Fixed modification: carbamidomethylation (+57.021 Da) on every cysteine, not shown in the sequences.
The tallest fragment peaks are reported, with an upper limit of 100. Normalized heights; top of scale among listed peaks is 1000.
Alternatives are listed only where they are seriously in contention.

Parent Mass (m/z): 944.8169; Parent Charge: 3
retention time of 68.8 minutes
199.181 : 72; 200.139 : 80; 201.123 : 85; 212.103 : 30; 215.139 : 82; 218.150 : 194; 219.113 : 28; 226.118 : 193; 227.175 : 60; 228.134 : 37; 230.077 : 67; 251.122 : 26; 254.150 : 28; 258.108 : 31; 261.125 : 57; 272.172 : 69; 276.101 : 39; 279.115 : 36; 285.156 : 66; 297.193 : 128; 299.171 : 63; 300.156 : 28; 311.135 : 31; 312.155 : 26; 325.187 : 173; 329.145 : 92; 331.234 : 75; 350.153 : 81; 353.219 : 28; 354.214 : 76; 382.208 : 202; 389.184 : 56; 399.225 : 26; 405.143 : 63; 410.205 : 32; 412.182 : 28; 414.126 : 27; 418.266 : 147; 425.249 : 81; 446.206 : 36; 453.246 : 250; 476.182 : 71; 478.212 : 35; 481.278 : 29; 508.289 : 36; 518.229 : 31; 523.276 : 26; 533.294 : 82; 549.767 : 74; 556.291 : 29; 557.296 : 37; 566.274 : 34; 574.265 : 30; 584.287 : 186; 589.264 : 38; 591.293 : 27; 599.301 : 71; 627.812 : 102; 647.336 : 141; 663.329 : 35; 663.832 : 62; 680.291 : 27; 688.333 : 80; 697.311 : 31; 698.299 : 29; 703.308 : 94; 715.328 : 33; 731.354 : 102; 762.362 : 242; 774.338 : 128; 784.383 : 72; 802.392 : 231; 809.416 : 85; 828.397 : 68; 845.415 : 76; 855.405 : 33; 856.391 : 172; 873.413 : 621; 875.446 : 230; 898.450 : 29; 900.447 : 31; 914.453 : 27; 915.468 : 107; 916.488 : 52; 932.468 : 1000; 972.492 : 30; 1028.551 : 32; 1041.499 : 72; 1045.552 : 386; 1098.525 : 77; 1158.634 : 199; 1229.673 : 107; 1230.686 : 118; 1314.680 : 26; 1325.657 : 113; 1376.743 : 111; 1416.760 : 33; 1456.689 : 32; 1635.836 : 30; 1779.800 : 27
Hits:
1. GQLM[Oxidation]QEAVPAGVGAMFAIIGLDNDSIAK (near certain)
Chemical formula: C123H202N32O40S2 | Monoisotopic mass: 2831.4198 Da | Intensity explained: 73% | Bonds covered: 22 of 27 | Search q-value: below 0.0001 | Protein: Malonyl CoA-acyl carrier protein transacylase (fabD, B6EIZ9) | Species: Aliivibrio salmonicida
Fragment assignments: 199.181 is internal II-CO, 200.139 is y_2-H2O, 201.123 is y_2-NH3, 218.150 is y_2, 219.113 is internal FA, 226.118 is internal PAG, 227.175 is internal II, 228.134 is internal AGV, 230.077 is internal DN, 251.122 is internal MF-CO, 258.108 is internal QE, 261.125 is internal LM[Oxidation], 276.101 is internal M[Oxidation]Q, 279.115 is internal MF, 285.156 is internal AGVG, 299.171 is b_3, 300.156 is internal EAV, 311.135 is internal QEA-H2O, 325.187 is internal VPAG, 329.145 is internal QEA, 331.234 is y_3, 350.153 is internal AMF, 382.208 is b_4-CH4SO, 389.184 is internal QLM[Oxidation], 399.225 is internal IGLD, 405.143 is internal M[Oxidation]QE, 418.266 is y_4, 446.206 is b_4, 453.246 is internal PAGVGA, 476.182 is internal M[Oxidation]QEA, 518.229 is internal LM[Oxidation]QE, 523.276 is y_10++, 533.294 is y_5, 574.265 is b_5, 647.336 is y_6, 703.308 is b_6, 762.362 is y_7, 774.338 is b_7, 809.416 is y_16-H2O++, 845.415 is a_8, 855.405 is b_8-H2O, 856.391 is b_8-NH3, 873.413 is b_8, 875.446 is y_8, 914.453 is y_9-H2O, 932.468 is y_9, 1041.499 is b_10, 1045.552 is y_10, 1098.525 is b_11, 1158.634 is y_11, 1229.673 is y_12, 1230.686 is y_12 iso1, 1325.657 is b_14, 1376.743 is y_13, 1456.689 is b_15, 1635.836 is y_16

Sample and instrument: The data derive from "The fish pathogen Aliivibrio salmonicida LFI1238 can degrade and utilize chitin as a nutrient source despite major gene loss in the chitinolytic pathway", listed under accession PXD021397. The sample is from Aliivibrio salmonicida LFI1238. Protein cleavage by trypsin. The peptide ions were fragmented by HCD; the mass spectrometer was Q Exactive.